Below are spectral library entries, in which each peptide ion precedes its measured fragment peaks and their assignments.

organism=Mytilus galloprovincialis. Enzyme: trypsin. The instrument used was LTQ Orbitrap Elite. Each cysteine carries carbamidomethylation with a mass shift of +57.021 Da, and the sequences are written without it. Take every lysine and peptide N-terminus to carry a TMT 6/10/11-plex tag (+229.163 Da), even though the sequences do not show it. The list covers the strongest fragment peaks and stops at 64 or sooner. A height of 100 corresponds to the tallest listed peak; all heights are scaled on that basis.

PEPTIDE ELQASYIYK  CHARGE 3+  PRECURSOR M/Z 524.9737
(110.071 10.3)
(120.081 10.4)
(136.076 100.0) = Y immonium
(210.372 8.2)
(222.385 8.7)
(230.171 17.0) = tag ion
(239.049 8.2)
(253.255 25.8)
(255.261 66.3)
(272.899 7.0)
(285.429 10.7)
(293.034 7.1)
(335.113 8.0)
(341.846 7.7)
(359.214 18.9) = b(1)
(362.914 7.4)
(368.398 9.7)
(376.277 28.4) = y(1)
(376.563 7.4)
(384.922 7.2)
(399.205 7.3)
(443.000 8.8)
(463.220 7.7)
(469.719 7.5)
(472.296 33.6) = b(2)
(475.975 7.9)
(476.696 8.3)
(489.324 13.9)
(494.212 12.0)
(499.041 10.8)
(520.990 7.6)
(534.799 12.4)
(539.339 72.0) = y(2)
(545.911 8.3)
(546.226 8.0)
(555.650 8.8)
(578.407 9.1)
(600.354 48.8) = b(3)
(617.987 8.8)
(643.685 9.7)
(644.923 9.9)
(645.639 9.7)
(652.424 11.6) = y(3)
(656.427 10.1)
(659.257 8.6)
(671.396 25.6) = b(4)
(730.434 9.6) = a(5)
(740.418 36.3) = b(5)-H2O
(756.855 10.3)
(758.424 17.8) = b(5)
(811.092 12.2)
(973.722 10.1)
(1046.099 11.7)
(1123.787 11.2)
(1167.958 13.0)
(1204.051 13.0)
(1321.148 12.5)
(1348.374 11.6)
(1363.776 12.9)
(1458.589 15.8)
(1466.789 14.5)
(1481.718 12.9)
(1532.195 14.1)
(1564.808 16.7)
Reliability: 99%

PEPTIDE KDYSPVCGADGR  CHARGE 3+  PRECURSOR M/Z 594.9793
(110.071 9.9)
(112.086 2.1) = R-NH3 immonium
(158.092 4.1) = y(1)-NH3
(169.133 4.8)
(173.092 2.3)
(175.119 6.2) = y(1)
(215.114 4.2) = y(2)-NH3
(230.170 13.4) = tag ion
(232.140 33.2) = y(2)
(253.254 25.0)
(255.248 6.2)
(255.261 100.0)
(257.267 13.1)
(259.262 6.8)
(269.990 2.5)
(289.096 3.3) = int. CGA
(330.142 3.2) = y(3)-NH3
(342.700 2.9)
(376.276 3.4)
(406.133 2.1)
(432.974 2.5)
(460.659 2.5)
(475.226 5.6) = y(5)
(502.251 2.4)
(518.046 2.3)
(546.329 5.5)
(550.469 4.1)
(574.734 2.3)
(635.255 9.8) = y(6)
(644.287 2.2)
(645.926 2.2)
(651.419 2.4)
(653.565 2.5)
(658.258 2.3)
(669.099 2.5)
(696.398 2.3)
(702.455 4.6) = b(2)
(734.326 3.0) = y(7)
(743.815 2.2)
(831.376 5.9) = y(8)
(855.308 2.7)
(918.408 2.4) = y(9)
(920.472 2.5)
(929.860 2.5)
(1014.036 2.5)
(1016.537 3.0)
(1021.338 3.0)
(1028.428 3.0)
(1031.567 4.4)
(1033.599 3.3)
(1081.467 6.7) = y(10)
(1098.838 3.3)
(1132.149 2.9)
(1132.314 3.9)
(1144.662 3.1)
(1162.476 2.8)
(1197.488 3.7)
(1228.721 3.0)
(1395.660 3.0)
(1470.667 4.8)
(1555.926 3.2)
(1565.566 3.1)
(1569.992 3.3)
(1695.042 3.6)
Reliability: 99%

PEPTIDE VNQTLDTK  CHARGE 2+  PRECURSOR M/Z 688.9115
(110.071 5.1)
(132.077 2.8)
(175.156 9.9)
(188.160 10.6)
(224.769 2.2)
(230.170 100.0) = tag ion
(243.109 6.3) = int. NQ
(253.254 63.1)
(259.262 9.0)
(261.565 2.2)
(301.243 32.1) = a(1)
(327.130 2.2)
(329.239 20.9) = b(1)
(333.041 2.4)
(344.720 2.3)
(376.275 16.3) = y(1)
(407.968 2.1)
(409.931 2.2)
(410.259 2.5)
(415.285 2.9) = a(2)
(443.281 17.6) = b(2)
(470.237 2.5)
(476.316 3.7)
(477.137 2.5)
(477.323 39.7) = y(2)
(477.703 2.4)
(480.008 2.4)
(492.349 2.3)
(543.346 9.0) = a(3)
(571.338 11.6) = b(3)
(592.351 13.2) = y(3)
(598.169 2.4)
(610.578 2.3)
(630.212 2.7)
(644.392 8.9) = a(4)
(647.567 2.5)
(655.485 2.9)
(663.552 2.8)
(672.109 2.7)
(672.385 18.0) = b(4)
(699.553 3.0)
(705.434 10.1) = y(4)
(720.549 3.0)
(725.072 2.6)
(732.836 2.8)
(785.472 5.2) = b(5)
(792.950 2.8)
(797.178 3.0)
(806.478 13.0) = y(5)
(900.497 20.7) = b(6)
(913.543 4.2)
(923.565 3.2)
(1001.549 4.6) = b(7)
(1008.408 3.2)
(1030.583 3.6)
(1031.548 4.7) = y(7)-NH3
(1048.581 5.7) = y(7)
(1048.681 3.6)
(1174.953 3.4)
(1202.657 9.3)
(1219.685 5.4)
(1220.689 46.5)
(1239.012 3.5)
(1290.839 3.9)
Reliability: 99%